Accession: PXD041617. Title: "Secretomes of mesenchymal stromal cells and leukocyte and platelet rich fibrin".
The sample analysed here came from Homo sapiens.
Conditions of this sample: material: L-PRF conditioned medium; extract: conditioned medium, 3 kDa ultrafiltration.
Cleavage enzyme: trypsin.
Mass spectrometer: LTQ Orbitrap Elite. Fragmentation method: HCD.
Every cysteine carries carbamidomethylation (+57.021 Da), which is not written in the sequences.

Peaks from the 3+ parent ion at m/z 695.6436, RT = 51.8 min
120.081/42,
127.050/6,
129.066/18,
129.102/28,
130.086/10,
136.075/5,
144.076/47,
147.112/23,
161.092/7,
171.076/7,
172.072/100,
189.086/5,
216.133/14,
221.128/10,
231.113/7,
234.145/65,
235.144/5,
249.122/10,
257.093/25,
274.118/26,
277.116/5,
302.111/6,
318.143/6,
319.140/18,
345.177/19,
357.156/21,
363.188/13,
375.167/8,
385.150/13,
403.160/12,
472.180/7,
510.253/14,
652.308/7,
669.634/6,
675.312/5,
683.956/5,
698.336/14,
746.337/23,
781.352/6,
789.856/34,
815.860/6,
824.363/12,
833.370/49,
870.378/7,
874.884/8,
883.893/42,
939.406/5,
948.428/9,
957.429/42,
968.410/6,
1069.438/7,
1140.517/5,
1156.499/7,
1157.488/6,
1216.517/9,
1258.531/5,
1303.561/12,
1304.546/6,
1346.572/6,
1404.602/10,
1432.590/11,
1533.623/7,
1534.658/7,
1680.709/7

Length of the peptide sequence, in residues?
Its length is 18 residues.

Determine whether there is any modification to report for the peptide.
Yes, as follows: carbamylation on the N-terminus.

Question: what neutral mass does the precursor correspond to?
2083.909 Da. Working: subtract the proton mass 1.00728 from the m/z, then multiply by 3.

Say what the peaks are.
147.112	y1 +K
234.145	y2 +S
363.188	y3 +E
510.253	y4 +F
698.336	y6 +ST
870.378	y8 +GD
1140.517	y10 +NR
746.337	y13++ +TSY
789.856	y14++ +S
833.370	y15++ +S
883.893	y16++ +T
957.429	y17++ +F
172.072	b1 +(carb)-Q
319.140	b2 +F
129.102	y1-H2O
130.086	y1-NH3
216.133	y2-H2O
345.177	y3-H2O
824.363	y15-H2O++
874.884	y16-H2O++
948.428	y17-H2O++
302.111	b2-NH3
403.160	b3-NH3
144.076	a1
161.092	internal TS-CO
171.076	internal TS-H2O
189.086	internal TS
221.128	internal FT-CO
231.113	internal FT-H2O
249.122	internal FT
277.116	internal FE
120.081	F immonium
136.075	Y immonium

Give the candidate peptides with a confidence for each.
(carb)-QFTSSTSYNRGDSTFESK - very likely

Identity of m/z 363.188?
The ion observed at m/z 363.188 is y3. It represents the last 3 residues (ESK), charge 1+.

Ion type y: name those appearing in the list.
y1, y2, y3, y4, y6, y8, y10, y13, y14, y15, y16 and y17.

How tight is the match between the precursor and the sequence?
Error +0.3 ppm vs. calculated m/z 695.6434.

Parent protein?
Fibrinogen alpha chain (FGA, P02671), residues 582 to 599.